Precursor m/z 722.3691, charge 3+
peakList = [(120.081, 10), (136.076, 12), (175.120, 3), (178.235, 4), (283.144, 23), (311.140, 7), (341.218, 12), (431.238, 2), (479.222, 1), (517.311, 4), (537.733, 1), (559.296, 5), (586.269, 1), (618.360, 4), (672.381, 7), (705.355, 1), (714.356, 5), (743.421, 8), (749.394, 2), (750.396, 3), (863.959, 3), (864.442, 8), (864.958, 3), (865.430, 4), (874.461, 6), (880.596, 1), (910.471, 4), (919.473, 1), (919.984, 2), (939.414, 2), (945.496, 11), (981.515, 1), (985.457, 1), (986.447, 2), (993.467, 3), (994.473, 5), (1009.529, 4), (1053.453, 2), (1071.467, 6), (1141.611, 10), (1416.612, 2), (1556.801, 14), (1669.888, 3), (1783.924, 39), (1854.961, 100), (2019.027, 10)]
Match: FYAGGLGSRDPVAMALQQQR
Chance of being right: 0.99
Lower-ranked matches: none close
Chemical formula: C94H149N29O28S
Calculated mass: 2164.0848 Da
Error: +0.3 ppm
Intensity explained: 75%
Species: Trichoplusia ni
Assignments:
175.120	y1
431.238	y3
559.296	y4
672.381	y5
743.421	y6
874.461	y7
945.496	y8
1141.611	y10
750.396	y13++
1556.801	y14
1669.888	y15
863.959	y16++
1783.924	y17
1854.961	y18
1009.529	y19++
311.140	b2
919.473	y18-NH3++
283.144	a2
120.081	imm(F)
136.076	imm(Y)

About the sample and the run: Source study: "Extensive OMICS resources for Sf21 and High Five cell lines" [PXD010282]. The study's record names Spodoptera frugiperda and Trichoplusia ni. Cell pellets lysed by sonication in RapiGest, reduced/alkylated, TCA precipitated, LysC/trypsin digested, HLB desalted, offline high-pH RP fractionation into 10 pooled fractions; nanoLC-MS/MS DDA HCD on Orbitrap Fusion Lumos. Recorded for this sample: strain: High Five; material: cells; extract: tryptic peptides, high pH reversed-phase prefractionated; method: MaxQuant Andromeda peak list, HCD FTMS. Digest: trypsin. Note that fragments of known charge are reported as if singly charged.